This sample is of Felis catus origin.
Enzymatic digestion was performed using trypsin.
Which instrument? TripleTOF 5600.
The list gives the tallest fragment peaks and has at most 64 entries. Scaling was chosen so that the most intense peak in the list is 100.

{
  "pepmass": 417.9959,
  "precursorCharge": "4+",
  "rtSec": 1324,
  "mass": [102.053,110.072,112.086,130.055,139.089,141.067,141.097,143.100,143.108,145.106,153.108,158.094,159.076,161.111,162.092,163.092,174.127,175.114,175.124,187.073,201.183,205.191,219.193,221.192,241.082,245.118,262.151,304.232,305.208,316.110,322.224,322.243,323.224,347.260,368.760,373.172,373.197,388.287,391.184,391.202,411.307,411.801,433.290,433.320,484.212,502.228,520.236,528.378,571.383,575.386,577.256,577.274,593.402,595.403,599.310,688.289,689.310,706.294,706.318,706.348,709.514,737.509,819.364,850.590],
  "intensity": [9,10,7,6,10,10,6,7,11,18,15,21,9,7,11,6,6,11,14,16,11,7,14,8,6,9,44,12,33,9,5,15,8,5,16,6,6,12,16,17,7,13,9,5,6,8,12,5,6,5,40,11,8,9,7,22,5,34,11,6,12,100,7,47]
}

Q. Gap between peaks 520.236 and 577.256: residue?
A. Taking the difference yields 57.020, in agreement with glycine (G), residue mass 57.021.

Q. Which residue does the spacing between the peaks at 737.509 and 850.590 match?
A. Observed 113.081, residue mass 113.084, matched to leucine or isoleucine (L/I).

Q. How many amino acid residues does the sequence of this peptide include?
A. Peptide length = 9 residues.

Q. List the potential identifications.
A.
  [iTRAQ8plex]-K[iTRAQ8plex]LLEGEESR [0.99]

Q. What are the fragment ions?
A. 262.151 -> y2, 520.236 -> y4, 577.256 -> y5, 706.294 -> y6, 737.509 -> b1, 850.590 -> b2, 575.386 -> b5 2+, 158.094 -> y1-NH3, 502.228 -> y4-H2O, 688.289 -> y6-H2O, 709.514 -> a1, 159.076 -> int. EG-CO, 187.073 -> int. EG, 102.053 -> imm(E), 112.086 -> imm(R-NH3)

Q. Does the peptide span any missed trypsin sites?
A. 1 missed, following K1.

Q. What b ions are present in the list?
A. b1, b2 and b5.

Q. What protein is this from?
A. Keratin, type II cytoskeletal 8 (KRT8, A0ABI8AMH6), residues 438 to 446; number of other genes with the same peptide: 5.